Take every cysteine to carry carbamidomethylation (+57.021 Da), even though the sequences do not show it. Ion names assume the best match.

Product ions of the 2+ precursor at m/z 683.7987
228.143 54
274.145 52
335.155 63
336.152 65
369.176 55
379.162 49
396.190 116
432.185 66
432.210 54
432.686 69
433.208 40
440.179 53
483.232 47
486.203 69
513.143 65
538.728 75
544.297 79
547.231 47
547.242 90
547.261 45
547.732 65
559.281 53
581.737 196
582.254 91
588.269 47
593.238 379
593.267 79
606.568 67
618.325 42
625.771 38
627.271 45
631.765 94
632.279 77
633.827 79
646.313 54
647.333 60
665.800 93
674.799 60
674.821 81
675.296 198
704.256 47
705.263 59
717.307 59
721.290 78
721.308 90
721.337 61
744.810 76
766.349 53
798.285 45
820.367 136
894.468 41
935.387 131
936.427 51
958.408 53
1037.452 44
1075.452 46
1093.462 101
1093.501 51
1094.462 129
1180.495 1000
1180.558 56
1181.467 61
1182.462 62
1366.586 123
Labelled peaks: y10 at 1180.495, y4 at 593.238, precursor-NH3++ at 675.296, y10-H2O++ at 581.737, y6 at 820.367, y7 at 935.387, y9 iso1 at 1094.462, y9 at 1093.462, y11-NH3++ at 631.765, y5 at 721.290, y9-NH3++ at 538.728, y2 at 335.155, precursor-H2O++ at 674.799, b5 at 432.210, b7 at 646.313, b6 at 547.231, y5-NH3 at 704.256, y9-H2O at 1075.452
Possible peptides:
* SVSGTDVQEECR (near certain, 99%)
Chemical formula: C52H87N17O24S
Calculated mass: 1365.5831 Da
Error: -0.2 ppm
Source protein: Nuclear autoantigenic sperm protein (NASP, P49321)
Position in protein: 244-255
Organism: Homo sapiens
Precursor neutral mass: 1365.583 Da
Order not fixed by the main ion series: S1-V2, G4-T5, C11-R12

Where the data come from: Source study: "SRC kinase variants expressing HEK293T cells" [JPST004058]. This one is from Homo sapiens. Experimental condition: strain: HEK293T; material: cell lysate; extract: TiO2 phosphopeptide enrichment. The protease here was trypsin.